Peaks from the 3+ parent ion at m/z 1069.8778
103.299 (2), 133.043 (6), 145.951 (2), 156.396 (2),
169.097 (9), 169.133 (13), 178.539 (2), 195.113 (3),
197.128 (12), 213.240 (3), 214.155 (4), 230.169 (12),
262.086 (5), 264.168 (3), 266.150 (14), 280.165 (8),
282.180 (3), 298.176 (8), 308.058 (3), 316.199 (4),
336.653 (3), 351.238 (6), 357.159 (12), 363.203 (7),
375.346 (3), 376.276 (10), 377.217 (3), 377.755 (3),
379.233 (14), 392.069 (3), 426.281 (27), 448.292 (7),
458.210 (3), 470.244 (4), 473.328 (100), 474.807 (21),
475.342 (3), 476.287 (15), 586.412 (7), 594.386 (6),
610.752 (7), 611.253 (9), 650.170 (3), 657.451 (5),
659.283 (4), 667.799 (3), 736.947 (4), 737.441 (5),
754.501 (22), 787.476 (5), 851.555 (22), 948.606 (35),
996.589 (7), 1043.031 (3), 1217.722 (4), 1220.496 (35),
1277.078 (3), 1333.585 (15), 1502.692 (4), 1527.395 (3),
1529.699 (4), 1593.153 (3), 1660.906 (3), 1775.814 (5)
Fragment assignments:
mz,ion
133.043,a1+
169.097,int PA
169.133,int PV-CO
195.113,int PP
197.128,int PV
230.169,tag ion
262.086,b2+
266.150,int PPA
280.165,int PVT-H2O
282.180,int PAI
298.176,int PVT
357.159,int PVC(cam)
363.203,int PPPA
376.276,y1+
377.755,y5++
379.233,int PPAI
426.281,y6++
458.210,int PVTC(cam)
470.244,int LPVC(cam)
473.328,y2+
474.807,y7++
476.287,int PPPAI
586.412,y3+
610.752,b10++
611.253,b10++ iso1
657.451,y4+
754.501,y5+
851.555,y6+
948.606,y7+
1220.496,b10+
1333.585,b11+
1529.699,b13+
1660.906,y13-H2O+
Possible identities:
* C(cam)TEEGRWSVDLPVC(cam)LPVTC(cam)PPPAIPK(tmt): strong
PTMs: carbamidomethylation on C1, carbamidomethylation on C14, carbamidomethylation on C19 and a TMT 6/10/11-plex tag on K26 | Elemental formula: C139[13C]4H228N35[15N]O41S3 | Monoisotopic mass: 3206.6129 Da | Mass error: -0.4 ppm | Bond coverage: 11 of 25 | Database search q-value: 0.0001 | Species: Felis catus | Neutral mass: 3206.612 Da

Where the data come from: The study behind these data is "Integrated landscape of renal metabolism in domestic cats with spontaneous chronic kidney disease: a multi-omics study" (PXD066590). Derived from Felis catus. Experimental condition: material: kidney medulla. The sample was digested using trypsin. Spectra from Orbitrap Fusion Lumos.